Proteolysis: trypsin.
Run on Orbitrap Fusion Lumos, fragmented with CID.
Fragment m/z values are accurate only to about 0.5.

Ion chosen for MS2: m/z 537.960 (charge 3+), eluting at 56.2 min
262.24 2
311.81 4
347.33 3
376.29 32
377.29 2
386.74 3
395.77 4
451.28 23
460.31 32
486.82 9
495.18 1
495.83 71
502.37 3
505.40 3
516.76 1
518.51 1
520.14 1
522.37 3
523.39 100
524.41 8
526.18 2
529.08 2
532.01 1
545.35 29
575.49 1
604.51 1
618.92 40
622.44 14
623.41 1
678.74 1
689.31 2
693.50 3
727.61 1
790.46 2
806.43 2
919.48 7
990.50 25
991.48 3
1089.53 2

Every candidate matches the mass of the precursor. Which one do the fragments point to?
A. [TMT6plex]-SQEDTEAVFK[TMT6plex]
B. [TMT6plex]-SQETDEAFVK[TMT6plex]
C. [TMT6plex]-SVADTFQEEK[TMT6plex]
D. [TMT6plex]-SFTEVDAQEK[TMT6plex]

A, namely [TMT6plex]-SQEDTEAVFK[TMT6plex]. b and y ions matched: 13 for A, 9 for B, 3 for C and 3 for D.

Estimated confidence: 0.99
Annotation: 376.29 y1; 523.39 y2; 622.44 y3; 311.81 y3++; 693.50 y4; 347.33 y4++; 790.46 b5; 395.77 b5++; 919.48 b6; 460.31 b6++; 990.50 b7; 495.83 b7++; 1089.53 b8; 545.35 b8++; 618.92 b9++; 505.40 y2-H2O; 386.74 b5-H2O++; 451.28 b6-H2O++; 486.82 b7-H2O++; 377.29 y1 iso1; 524.41 y2 iso1; 623.41 y3 iso1; 991.48 b7 iso1